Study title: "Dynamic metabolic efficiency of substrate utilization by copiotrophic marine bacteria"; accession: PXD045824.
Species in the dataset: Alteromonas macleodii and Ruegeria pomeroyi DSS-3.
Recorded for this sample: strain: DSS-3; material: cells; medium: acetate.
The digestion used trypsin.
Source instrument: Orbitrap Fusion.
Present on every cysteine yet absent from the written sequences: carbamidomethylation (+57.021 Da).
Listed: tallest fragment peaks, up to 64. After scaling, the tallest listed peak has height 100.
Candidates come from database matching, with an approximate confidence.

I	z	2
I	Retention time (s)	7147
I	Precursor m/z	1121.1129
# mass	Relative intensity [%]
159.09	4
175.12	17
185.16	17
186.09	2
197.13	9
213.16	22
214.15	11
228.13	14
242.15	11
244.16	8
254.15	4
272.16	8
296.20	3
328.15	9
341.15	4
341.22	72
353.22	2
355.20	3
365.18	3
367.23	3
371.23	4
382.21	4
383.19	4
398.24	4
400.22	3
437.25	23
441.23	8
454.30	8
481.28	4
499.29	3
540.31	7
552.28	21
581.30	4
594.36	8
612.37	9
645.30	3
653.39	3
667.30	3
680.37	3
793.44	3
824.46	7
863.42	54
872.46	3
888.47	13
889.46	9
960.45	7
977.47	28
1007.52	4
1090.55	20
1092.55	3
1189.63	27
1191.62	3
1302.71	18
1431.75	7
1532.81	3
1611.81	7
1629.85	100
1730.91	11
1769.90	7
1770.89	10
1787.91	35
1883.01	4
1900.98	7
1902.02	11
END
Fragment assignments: y1 at 175.12, a2 at 185.16, int. PV at 197.13, b2 at 213.16, int. QI-28 at 214.15, int. VQ at 228.13, int. QI at 242.15, int. IGT-18 at 254.15, int. IGT at 272.16, int. PTE at 328.15, b3 at 341.22, int. VQIG at 398.24, int. QIGT at 400.22, y3 at 437.25, int. PTEI at 441.23, b4 at 454.30, int. PTEIV at 540.31, y4 at 552.28, b6-18 at 594.36, b6 at 612.37, int. PTEIVL at 653.39, y5 at 667.30, b8-17 at 793.44, y7 at 863.42, y8-17 at 960.45, y8 at 977.47, y9 at 1090.55, y10 at 1189.63, y11 at 1302.71, y12 at 1431.75, y14 at 1629.85, y15 at 1730.91, y16-18 at 1769.90, y16-17 at 1770.89, y16 at 1787.91
Sequence: IVQIGTPTEIVLNPVDDYVR
P(correct): 99%
Molecular formula: C101H165N25O32
Monoisotopic mass: 2240.2052 Da
Precursor mass error: +2.7 ppm
Intensity explained: 82%
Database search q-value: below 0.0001
From protein: Quaternary amine transport ATP-binding protein (SPO1132, Q5LUC2)
Organism: Ruegeria pomeroyi
Observed mass: 2240.211 Da
Stretches of unproven order: I1-V2, P7-T8, P14-V15, Y18-V19